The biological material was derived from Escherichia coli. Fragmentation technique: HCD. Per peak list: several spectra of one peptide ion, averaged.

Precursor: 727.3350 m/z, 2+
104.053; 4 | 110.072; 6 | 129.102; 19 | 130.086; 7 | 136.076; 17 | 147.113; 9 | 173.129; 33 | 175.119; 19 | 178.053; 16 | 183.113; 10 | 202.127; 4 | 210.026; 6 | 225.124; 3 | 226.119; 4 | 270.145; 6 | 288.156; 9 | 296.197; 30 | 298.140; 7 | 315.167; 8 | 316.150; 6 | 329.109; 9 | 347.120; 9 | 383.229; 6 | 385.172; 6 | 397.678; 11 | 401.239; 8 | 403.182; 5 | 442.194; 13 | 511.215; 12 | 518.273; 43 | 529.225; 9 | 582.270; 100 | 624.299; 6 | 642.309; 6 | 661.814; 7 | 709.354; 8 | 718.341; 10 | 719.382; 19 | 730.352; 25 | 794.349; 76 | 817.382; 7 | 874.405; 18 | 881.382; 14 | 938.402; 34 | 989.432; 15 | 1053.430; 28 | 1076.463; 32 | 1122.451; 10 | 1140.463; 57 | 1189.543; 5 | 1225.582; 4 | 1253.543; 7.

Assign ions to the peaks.
104.053: immonium M, 136.076: immonium Y, 173.129: a2, 175.119: y1, 183.113: b2-H2O, 270.145: int. SIS-H2O, 288.156: int. SIS, 296.197: b3-H2O, 298.140: int. ISD-H2O, 316.150: int. ISD, 347.120: int. SDGS, 383.229: b4-H2O, 397.678: y6 2+, 401.239: b4, 403.182: int. SISD, 518.273: y4-CH4SO, 582.270: y4, 642.309: b7-H2O, 730.352: y6-CH4SO, 794.349: y6, 817.382: y7-CH4SO, 874.405: y8-CH4SO, 881.382: y7, 938.402: y8, 989.432: y9-CH4SO, 1053.430: y9, 1076.463: y10-CH4SO, 1122.451: y10-H2O, 1140.463: y10, 1189.543: y11-CH4SO, 1253.543: y11

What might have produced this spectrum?
LSISDGSPDPYM[+15.9949]R [99%]

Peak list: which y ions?
y1, y4, y6, y7, y8, y9, y10 and y11.

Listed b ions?
b4.

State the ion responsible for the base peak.
The m/z 582.270 peak is y4, meaning the last 4 residues (PYMR), charge 1+.

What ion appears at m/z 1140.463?
The signal at m/z 1140.463 is annotated y10: the last 10 residues (SDGSPDPYMR), charge 1+.